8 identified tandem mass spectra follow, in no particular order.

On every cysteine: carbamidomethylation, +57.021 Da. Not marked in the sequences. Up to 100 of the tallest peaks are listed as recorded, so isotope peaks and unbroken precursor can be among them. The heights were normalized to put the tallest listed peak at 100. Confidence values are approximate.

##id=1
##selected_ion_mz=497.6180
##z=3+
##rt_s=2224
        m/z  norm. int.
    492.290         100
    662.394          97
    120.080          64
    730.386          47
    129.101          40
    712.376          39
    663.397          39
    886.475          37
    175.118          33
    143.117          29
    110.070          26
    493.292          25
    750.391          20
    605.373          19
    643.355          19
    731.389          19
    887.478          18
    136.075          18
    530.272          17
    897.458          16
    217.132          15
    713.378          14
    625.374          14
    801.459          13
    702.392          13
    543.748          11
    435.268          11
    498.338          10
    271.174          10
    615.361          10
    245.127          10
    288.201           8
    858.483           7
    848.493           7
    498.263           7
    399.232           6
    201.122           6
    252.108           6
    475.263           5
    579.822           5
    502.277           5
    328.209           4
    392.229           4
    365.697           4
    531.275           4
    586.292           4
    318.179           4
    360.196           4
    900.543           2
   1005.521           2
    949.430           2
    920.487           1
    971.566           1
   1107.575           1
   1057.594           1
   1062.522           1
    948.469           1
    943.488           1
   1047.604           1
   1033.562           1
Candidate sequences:
1. LREMLSVGLGFLR (confidence 0.99)
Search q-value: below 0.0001
Annotated peaks:
492.290  y4
662.394  y6
120.080  F immonium
730.386  b6
712.376  b6-H2O
663.397  y6 iso1
886.475  b8
175.118  y1
493.292  y4 iso1
605.373  y5
643.355  b5
731.389  b6 iso1
887.478  b8 iso1
530.272  b4
713.378  b6-H2O iso1
702.392  a6
435.268  y3
271.174  y2-NH3
615.361  a5
288.201  y2
858.483  a8
848.493  y8
399.232  b3
201.122  int(LS)
475.263  y4-NH3
502.277  a4
365.697  b6²⁺
531.275  b4 iso1
318.179  int(LGF)

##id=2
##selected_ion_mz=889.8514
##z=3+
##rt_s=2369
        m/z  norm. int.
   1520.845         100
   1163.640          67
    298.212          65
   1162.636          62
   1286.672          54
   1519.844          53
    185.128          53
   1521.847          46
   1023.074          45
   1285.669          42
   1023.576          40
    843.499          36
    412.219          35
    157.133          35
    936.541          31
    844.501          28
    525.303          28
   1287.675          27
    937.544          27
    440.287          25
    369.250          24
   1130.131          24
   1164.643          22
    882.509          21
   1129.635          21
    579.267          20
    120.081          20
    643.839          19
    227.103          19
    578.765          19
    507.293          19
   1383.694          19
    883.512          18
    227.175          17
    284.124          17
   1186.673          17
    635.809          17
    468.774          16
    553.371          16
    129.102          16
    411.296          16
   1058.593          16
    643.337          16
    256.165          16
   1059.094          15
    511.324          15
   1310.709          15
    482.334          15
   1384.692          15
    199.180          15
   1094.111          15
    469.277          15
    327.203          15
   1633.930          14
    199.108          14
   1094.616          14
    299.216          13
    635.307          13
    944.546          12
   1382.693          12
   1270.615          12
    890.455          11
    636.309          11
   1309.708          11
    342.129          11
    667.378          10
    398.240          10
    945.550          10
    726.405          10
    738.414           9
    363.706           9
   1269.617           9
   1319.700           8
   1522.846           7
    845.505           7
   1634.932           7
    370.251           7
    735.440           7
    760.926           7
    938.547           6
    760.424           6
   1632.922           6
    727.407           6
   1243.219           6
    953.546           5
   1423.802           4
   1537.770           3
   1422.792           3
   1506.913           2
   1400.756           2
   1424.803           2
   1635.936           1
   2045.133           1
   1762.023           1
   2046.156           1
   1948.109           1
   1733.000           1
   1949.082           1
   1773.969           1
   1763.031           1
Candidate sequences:
1. AIILAAAPGEKLPLFPEPLHVFAPR (confidence 0.99)
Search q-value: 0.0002
Annotated peaks:
1163.640  y10 iso1
298.212  b3
1162.636  y10
1519.844  y13
185.128  b2
412.219  int(PGEK)
157.133  a2
936.541  y8
525.303  int(PGEKL)
937.544  y8 iso1
369.250  int(ILAA)
1164.643  y10 iso2
120.081  F immonium
284.124  int(PGE)
468.774  y8²⁺
553.371  b6
411.296  b4
256.165  int(LAA)
1310.709  y11 iso1
482.334  b5
469.277  y8²⁺ iso1
327.203  int(LAAA)
299.216  b3 iso1
1309.708  y11
726.405  y6
363.706  y6²⁺
370.251  int(ILAA) iso1
760.926  y13²⁺ iso1
938.547  y8 iso2
760.424  y13²⁺
1632.922  y14
727.407  y6 iso1
1423.802  y12 iso1
1422.792  y12
1424.803  y12 iso2

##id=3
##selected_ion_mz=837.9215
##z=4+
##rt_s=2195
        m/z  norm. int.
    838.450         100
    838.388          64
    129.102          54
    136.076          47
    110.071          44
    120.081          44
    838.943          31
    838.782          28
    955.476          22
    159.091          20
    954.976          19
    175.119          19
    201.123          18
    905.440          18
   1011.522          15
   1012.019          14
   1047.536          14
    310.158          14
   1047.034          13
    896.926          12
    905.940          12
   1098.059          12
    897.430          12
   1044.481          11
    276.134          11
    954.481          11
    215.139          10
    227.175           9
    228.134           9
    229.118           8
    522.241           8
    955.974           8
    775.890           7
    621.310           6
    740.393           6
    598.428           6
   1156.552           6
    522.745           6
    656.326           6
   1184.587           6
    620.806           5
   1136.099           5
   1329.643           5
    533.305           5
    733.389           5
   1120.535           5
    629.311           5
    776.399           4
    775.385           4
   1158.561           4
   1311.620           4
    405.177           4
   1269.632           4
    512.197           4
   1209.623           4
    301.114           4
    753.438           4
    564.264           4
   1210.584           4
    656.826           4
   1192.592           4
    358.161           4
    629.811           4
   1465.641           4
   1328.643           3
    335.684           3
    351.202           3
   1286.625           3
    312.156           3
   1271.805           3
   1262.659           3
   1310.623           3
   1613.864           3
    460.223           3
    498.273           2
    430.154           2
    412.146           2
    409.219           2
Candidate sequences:
1. IISHFSQDDLTALVQMTEKEHGDRVFFGK (confidence 0.90)
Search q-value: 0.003
Annotated peaks:
129.102  y1-H2O
110.071  H immonium
120.081  F immonium
955.476  y16²⁺ iso2
954.976  y16²⁺ iso1
954.481  y16²⁺
227.175  b2
522.241  b9²⁺
955.974  y16²⁺ iso3
775.890  y13²⁺ iso1
621.310  b11-NH3²⁺ iso1
1156.552  b10
522.745  b9²⁺ iso1
656.326  b12-NH3²⁺
620.806  b11-NH3²⁺
1329.643  b12 iso1
629.311  b11²⁺
776.399  y13²⁺ iso2
775.385  y13²⁺
1311.620  b12-NH3
753.438  y6
656.826  b12-NH3²⁺ iso1
629.811  b11²⁺ iso1
1328.643  b12
351.202  y3
1310.623  b12-H2O
460.223  int(VQMT)
498.273  y4

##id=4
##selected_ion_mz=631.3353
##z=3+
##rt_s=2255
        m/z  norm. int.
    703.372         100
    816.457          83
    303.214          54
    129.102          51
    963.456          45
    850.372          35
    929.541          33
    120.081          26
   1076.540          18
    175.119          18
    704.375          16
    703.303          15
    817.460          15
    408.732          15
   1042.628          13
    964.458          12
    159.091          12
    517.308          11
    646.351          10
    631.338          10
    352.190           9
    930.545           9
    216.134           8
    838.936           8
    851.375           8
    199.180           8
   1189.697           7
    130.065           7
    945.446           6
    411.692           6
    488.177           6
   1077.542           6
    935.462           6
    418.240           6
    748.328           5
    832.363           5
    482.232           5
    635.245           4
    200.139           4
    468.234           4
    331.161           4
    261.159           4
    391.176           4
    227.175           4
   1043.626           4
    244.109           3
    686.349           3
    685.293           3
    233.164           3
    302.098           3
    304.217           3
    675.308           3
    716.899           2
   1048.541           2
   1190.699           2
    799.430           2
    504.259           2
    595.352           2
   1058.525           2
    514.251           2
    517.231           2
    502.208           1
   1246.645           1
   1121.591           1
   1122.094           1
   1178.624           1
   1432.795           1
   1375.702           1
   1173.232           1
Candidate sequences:
1. SKDEGWFLILGEVDKR (confidence 0.99)
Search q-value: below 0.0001
Annotated peaks:
703.372  y6
816.457  y7
303.214  y2
963.456  b8
850.372  b7
929.541  y8
120.081  F immonium
1076.540  b9
175.119  y1
704.375  y6 iso1
703.303  b6
817.460  y7 iso1
408.732  y7²⁺
1042.628  y9
964.458  b8 iso1
159.091  W immonium
517.308  y4
646.351  y5
631.338  prec³⁺
352.190  y6²⁺
930.545  y8 iso1
216.134  b2
838.936  y14²⁺
851.375  b7 iso1
199.180  int(LI-CO)
1189.697  y10
945.446  b8-H2O
488.177  int(DEGW)
1077.542  b9 iso1
935.462  a8
418.240  y3
832.363  b7-H2O
482.232  b8²⁺
331.161  b3
261.159  int(FL)
391.176  int(GWF)
227.175  int(LI)
1043.626  y9 iso1
244.109  int(GW)
686.349  y6-NH3
685.293  b6-H2O
233.164  int(FL-CO)
302.098  int(DEG)
304.217  y2 iso1
675.308  a6
716.899  y12²⁺
1048.541  a9
1190.699  y10 iso1
799.430  y7-NH3
504.259  int(GWFL)
595.352  y10²⁺
1058.525  b9-H2O
1246.645  b11
1432.795  y12

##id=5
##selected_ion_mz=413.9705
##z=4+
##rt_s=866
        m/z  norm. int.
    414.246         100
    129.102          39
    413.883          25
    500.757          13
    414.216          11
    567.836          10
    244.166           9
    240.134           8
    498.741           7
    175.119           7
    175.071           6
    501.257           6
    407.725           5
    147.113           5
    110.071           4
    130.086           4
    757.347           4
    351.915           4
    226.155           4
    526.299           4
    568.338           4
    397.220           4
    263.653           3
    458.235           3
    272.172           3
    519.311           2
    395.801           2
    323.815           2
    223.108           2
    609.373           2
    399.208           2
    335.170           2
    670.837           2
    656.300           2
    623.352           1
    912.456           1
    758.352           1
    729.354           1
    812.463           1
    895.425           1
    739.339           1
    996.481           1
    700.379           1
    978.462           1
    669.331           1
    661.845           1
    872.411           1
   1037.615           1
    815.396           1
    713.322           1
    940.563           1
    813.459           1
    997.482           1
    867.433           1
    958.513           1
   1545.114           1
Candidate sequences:
1. DSSTQPPKSAKPPAGGK (confidence 0.90)
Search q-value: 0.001
Annotated peaks:
129.102  y1-H2O
567.836  y12²⁺
175.071  a2
147.113  y1
130.086  y1-NH3
526.299  y6
568.338  y12²⁺ iso1
263.653  y6²⁺
519.311  y11²⁺
609.373  int(PPKSAK)
623.352  y13-NH3²⁺
812.463  y9
1037.615  y11
940.563  y10
813.459  y9 iso1

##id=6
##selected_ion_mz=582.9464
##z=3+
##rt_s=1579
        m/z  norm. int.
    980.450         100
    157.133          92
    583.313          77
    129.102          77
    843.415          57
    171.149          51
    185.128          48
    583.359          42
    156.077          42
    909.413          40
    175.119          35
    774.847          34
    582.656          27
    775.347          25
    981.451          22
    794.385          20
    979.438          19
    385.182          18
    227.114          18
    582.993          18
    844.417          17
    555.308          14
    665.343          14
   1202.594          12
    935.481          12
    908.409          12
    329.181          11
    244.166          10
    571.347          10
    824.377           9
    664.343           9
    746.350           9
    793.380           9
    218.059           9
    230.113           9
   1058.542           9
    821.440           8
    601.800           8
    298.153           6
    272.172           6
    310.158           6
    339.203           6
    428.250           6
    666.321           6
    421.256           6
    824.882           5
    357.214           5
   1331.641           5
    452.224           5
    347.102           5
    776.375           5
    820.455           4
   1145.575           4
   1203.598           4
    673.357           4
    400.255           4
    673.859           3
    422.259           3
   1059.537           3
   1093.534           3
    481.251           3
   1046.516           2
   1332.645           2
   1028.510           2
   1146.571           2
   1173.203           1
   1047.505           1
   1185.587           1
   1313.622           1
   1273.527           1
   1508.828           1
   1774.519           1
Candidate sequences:
1. VVGCEGSSKPFFYNR (confidence 0.99)
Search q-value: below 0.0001
Annotated peaks:
843.415  y6
171.149  a2
175.119  y1
774.847  y13²⁺
775.347  y13²⁺ iso1
844.417  y6 iso1
1202.594  y10
824.377  y14²⁺
1058.542  y8
601.800  y10²⁺
666.321  y11²⁺
824.882  y14²⁺ iso1
1331.641  y11
452.224  y3
347.102  int(GCE)
1145.575  y9
1203.598  y10 iso1
1059.537  y8 iso1
1332.645  y11 iso1
1146.571  y9 iso1
1313.622  y11-H2O

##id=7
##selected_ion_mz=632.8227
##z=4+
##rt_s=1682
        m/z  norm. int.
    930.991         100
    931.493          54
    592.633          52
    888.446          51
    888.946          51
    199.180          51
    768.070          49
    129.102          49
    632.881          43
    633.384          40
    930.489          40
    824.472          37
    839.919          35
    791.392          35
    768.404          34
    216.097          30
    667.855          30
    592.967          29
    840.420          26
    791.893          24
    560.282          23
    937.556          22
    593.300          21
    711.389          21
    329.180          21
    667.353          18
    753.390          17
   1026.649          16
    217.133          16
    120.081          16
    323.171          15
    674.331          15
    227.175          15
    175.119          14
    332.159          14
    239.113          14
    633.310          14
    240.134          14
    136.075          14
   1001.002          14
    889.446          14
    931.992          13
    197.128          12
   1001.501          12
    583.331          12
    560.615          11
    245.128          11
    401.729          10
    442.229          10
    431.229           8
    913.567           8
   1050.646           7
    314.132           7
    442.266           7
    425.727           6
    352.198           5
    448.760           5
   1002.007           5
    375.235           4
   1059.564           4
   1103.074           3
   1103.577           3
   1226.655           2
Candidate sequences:
1. VPFSPGPAPPPHMGELDQERLTR (confidence 0.90)
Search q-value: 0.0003
Annotated peaks:
592.633  y15³⁺
888.446  y15²⁺
888.946  y15²⁺ iso1
839.919  y14²⁺
791.392  y13²⁺
592.967  y15³⁺ iso1
840.420  y14²⁺ iso1
791.893  y13²⁺ iso1
560.282  y14³⁺
593.300  y15³⁺ iso2
753.390  b8
120.081  F immonium
323.171  int(PGPA)
674.331  y11²⁺
175.119  y1
332.159  int(PFS)
1001.002  y18²⁺
889.446  y15²⁺ iso2
197.128  b2
1001.501  y18²⁺ iso1
560.615  y14³⁺ iso1
401.729  y6²⁺
431.229  b4
1002.007  y18²⁺ iso2

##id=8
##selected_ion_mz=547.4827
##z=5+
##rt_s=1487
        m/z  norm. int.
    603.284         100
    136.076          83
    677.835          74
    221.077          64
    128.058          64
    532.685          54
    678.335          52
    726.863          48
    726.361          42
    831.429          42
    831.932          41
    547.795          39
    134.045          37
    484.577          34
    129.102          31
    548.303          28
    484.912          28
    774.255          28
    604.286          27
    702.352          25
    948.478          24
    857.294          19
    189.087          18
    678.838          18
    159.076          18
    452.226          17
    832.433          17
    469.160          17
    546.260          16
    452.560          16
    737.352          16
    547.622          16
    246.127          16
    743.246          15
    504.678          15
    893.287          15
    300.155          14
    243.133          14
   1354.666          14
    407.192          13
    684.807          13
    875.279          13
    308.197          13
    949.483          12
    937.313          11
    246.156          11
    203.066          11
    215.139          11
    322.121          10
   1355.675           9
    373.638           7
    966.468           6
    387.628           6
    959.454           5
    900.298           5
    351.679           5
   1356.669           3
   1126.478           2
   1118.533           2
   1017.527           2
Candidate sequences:
1. VHYARPSHPPPDPPILEGAVGGNEAR (confidence 0.90)
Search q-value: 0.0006
Annotated peaks:
603.284  y6
136.076  Y immonium
677.835  b12²⁺
678.335  b12²⁺ iso1
726.863  b13²⁺ iso1
726.361  b13²⁺
831.429  b15²⁺
831.932  b15²⁺ iso1
484.577  b13³⁺
484.912  b13³⁺ iso1
604.286  y6 iso1
702.352  y7
948.478  b8
678.838  b12²⁺ iso2
452.226  b12³⁺
832.433  b15²⁺ iso2
452.560  b12³⁺ iso1
300.155  int(LEG)
243.133  int(LE)
1354.666  b12
407.192  y9-NH3²⁺
308.197  int(PPI)
949.483  b8 iso1
246.156  y2
215.139  int(LE-CO)
1355.675  b12 iso1
959.454  y10
351.679  y7²⁺
1356.669  b12 iso2

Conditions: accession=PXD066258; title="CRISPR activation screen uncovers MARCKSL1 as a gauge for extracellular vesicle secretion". The sample was taken from Homo sapiens. Digestion was done with trypsin. Fragmentation by HCD.